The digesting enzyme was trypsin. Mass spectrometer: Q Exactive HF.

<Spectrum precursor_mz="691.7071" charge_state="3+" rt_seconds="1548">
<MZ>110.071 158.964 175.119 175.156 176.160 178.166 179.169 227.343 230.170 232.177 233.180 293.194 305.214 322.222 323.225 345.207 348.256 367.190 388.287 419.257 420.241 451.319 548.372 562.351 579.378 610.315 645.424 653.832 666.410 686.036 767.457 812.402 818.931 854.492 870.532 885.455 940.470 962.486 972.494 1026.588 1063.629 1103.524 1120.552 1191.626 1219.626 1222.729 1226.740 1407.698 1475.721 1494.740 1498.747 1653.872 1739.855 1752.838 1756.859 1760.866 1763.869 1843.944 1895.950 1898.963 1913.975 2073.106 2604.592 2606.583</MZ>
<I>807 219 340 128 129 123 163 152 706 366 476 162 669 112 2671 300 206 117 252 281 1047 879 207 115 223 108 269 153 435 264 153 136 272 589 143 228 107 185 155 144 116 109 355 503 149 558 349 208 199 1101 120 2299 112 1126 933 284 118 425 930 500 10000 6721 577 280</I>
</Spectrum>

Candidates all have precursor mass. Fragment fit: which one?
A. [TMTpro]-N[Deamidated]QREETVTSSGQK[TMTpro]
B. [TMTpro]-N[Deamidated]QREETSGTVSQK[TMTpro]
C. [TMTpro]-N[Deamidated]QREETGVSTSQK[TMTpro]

The answer is C, [TMTpro]-N[Deamidated]QREETGVSTSQK[TMTpro]. Matching b and y ions: 6 for A, 8 for B and 14 for C.

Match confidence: 90%
Could also be: [TMTpro]-NQ[Deamidated]REETGVSTSQK[TMTpro], probability 5%
Marked peaks (first sequence): 451.32 y1, 579.38 y2, 666.41 y3, 767.46 y4, 854.49 y5, 1653.87 y12, 420.24 b1, 962.49 b5, 1120.55 b7, 1219.63 b8, 610.32 b8++, 653.83 b9++, 1407.70 b10, 1494.74 b11, 562.35 y2-NH3, 818.93 y12-NH3++, 1103.52 b7-NH3, 1191.63 a8, 686.04 precursor-NH3+++, 2073.11 precursor, 305.21 cleaved tag